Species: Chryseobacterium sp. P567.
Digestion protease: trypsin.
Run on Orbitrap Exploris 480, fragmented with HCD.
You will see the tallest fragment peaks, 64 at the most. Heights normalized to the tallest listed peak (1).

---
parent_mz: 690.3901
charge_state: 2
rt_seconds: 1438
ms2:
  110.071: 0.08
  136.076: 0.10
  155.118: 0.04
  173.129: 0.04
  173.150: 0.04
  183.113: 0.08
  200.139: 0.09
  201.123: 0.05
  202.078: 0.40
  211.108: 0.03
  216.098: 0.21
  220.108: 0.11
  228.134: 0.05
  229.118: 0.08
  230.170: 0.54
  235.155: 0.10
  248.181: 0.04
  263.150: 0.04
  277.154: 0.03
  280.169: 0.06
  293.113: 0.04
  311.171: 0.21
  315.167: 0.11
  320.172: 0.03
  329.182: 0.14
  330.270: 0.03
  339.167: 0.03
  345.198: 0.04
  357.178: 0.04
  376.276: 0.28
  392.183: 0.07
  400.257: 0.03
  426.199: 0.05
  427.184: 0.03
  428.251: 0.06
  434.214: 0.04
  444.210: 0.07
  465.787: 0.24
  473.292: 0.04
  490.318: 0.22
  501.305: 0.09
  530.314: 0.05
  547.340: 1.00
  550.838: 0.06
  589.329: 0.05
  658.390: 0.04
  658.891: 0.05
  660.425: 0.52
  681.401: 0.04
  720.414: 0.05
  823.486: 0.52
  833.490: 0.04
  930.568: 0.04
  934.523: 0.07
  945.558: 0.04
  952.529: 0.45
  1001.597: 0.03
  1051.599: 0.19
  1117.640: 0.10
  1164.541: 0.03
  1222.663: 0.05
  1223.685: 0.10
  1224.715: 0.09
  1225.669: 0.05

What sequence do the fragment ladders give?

Taking the precursor at m/z 690.3901 with its charge of 2+, we get a neutral mass of 1378.766 Da.

y ladder from the C-terminus, baseline water + proton = 19.018:
y1 376.276: +357.258 = K(+229.16)
y2 490.318: +114.042 = N
y3 547.340: +57.022 = G
y4 660.425: +113.085 = L/I
y5 823.486: +163.061 = Y
y6 952.529: +129.043 = E
y7 1051.599: +99.070 = V
Last y ion to whole peptide (MH+): 328.17 = an unresolved gap

b series read N-terminus first; origin at a proton (1.007):
b2 201.123: +200.116 = possibly L/I + S, or T + V (order not shown)
b3 329.182: +128.059 = Q
b4 428.251: +99.069 = V

These singly charged ions give only part of the sequence: [200.116 Da]QVEYLGNK(tmt). L is written for L/I.

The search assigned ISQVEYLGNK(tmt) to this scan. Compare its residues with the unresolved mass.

Gap 200.116 -> IS (200.116)
The peptide's calculated mass is 1378.766 Da.

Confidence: 99%
Peaks accounted for:
* 136.076 = imm(Y)
* 173.129 = a2
* 183.113 = b2-H2O
* 200.139 = QV-CO internal
* 201.123 = b2
* 211.108 = VE-H2O internal
* 216.098 = SQ internal
* 228.134 = QV internal
* 229.118 = VE internal
* 230.170 = tag ion
* 277.154 = YL internal
* 293.113 = EY internal
* 311.171 = b3-H2O
* 315.167 = SQV internal
* 329.182 = b3
* 339.167 = QVE-H2O internal
* 357.178 = QVE internal
* 376.276 = y1
* 392.183 = VEY internal
* 400.257 = a4
* 428.251 = b4
* 444.210 = SQVE internal
* 473.292 = y2-NH3
* 490.318 = y2
* 530.314 = y3-NH3
* 547.340 = y3
* 660.425 = y4
* 823.486 = y5
* 934.523 = y6-H2O
* 952.529 = y6
* 1051.599 = y7